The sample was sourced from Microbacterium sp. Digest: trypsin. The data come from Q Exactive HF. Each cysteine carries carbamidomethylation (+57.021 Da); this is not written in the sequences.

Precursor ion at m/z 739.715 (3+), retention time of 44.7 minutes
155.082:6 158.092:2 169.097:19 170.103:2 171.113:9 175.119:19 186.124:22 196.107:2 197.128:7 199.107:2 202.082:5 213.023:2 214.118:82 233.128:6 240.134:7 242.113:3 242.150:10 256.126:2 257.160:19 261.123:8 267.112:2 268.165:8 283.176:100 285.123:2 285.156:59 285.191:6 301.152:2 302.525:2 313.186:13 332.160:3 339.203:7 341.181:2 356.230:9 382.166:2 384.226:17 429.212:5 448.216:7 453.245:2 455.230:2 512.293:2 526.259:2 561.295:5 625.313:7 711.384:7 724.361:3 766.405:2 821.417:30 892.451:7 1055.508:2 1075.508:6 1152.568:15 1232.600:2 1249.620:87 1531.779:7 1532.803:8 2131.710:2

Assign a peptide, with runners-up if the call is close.
AAAAVNSTPGKPPYAPYISADR - 0.99

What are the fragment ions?
155.082 internal PG, 158.092 y1-NH3, 169.097 internal AP, 170.103 internal AP iso1, 171.113 internal AV, 175.119 y1, 186.124 a3, 196.107 b3-H2O, 199.107 internal TP, 202.082 internal NS, 214.118 b3, 233.128 internal PY-CO, 242.150 internal AAV, 256.126 internal TPG, 257.160 a4, 261.123 internal PY, 283.176 internal PGK, 285.156 b4, 301.152 internal VNS, 313.186 internal AAAV, 332.160 internal PYA, 356.230 a5, 384.226 b5, 429.212 internal PPYA, 448.216 y4, 561.295 y5, 625.313 y11++, 724.361 y6, 766.405 y14++, 821.417 y7, 892.451 y8, 1055.508 y9, 1152.568 y10, 1232.600 y11-NH3, 1249.620 y11, 1531.779 y14

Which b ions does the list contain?
b3, b4 and b5.

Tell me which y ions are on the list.
y1, y4, y5, y6, y7, y8, y9, y10, y11 and y14.